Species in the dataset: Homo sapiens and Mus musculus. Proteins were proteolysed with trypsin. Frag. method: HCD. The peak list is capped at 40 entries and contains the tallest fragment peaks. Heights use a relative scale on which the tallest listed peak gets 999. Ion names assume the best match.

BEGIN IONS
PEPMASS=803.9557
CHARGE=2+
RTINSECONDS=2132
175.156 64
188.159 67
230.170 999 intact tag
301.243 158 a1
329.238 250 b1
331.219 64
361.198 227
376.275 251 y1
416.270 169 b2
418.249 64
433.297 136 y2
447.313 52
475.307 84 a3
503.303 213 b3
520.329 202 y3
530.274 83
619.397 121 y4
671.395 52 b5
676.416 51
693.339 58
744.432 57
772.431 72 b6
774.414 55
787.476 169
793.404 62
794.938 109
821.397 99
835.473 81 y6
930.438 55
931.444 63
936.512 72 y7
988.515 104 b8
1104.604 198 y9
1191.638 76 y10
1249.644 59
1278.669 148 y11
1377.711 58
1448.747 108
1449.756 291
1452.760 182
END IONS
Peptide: [+229.1629]-VSSPATSEVSGK[+229.1629] 99%
Modifications: a TMT 6/10/11-plex tag on the N-terminus and a TMT 6/10/11-plex tag on K12 | Chemical formula: C63[13C]8H121N15[15N]2O24 | From protein: Tetratricopeptide repeat protein 28 (Ttc28, Q80XJ3) | Protein's organism: Mus musculus